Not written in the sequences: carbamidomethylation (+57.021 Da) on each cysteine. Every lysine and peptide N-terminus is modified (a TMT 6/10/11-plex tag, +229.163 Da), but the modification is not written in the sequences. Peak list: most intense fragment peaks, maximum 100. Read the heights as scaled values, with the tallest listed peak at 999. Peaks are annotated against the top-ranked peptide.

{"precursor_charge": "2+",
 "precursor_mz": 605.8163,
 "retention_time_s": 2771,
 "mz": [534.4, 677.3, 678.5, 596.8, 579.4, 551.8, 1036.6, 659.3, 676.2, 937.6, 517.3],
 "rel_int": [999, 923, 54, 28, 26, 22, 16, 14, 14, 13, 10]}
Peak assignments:
| m/z | ion |
|---|---|
| 534.4 | y4 |
| 596.8 | precursor-H2O^2+ |
| 659.3 | b5-H2O |
| 677.3 | b5 |
| 937.6 | b7 |
| 1036.6 | b8 |
Peptide call: TGSSDPYVR
Certainty: 90%
Modifications: only the fixed ones
Elemental formula: C49[13C]4H84N13[15N]O18
Explained intensity: 94%
Bonds covered: 3 of 8
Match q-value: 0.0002
Protein: Growth hormone-regulated TBC protein 1 (PAPYR_4765, A0ABQ8UJ36)
Location: 529-537
Organism: Paratrimastix pyriformis
Neutral mass: 1209.618 Da
Order not shown by the fragments: T1-D5, P6-Y7

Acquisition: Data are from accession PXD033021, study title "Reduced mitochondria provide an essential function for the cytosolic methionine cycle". The sample was obtained from Paratrimastix pyriformis. The study maps the subcellular proteome of the free-living anaerobic flagellate Paratrimastix pyriformis, which has reduced mitochondria, using LOPIT. Differential centrifugation fractions were TMT-labelled, pooled into one multiplex and split into high-pH reversed-phase fractions, to assign proteins to organelles including those of one-carbon folate metabolism. Sample details: material: cells; tmt channels: differential centrifugation subcellular fractions (LOPIT). Proteolytic enzyme: trypsin. Fragmentation by CID; spectra measured on Orbitrap Fusion. Fragment masses are of low resolution, good to about 0.5 m/z.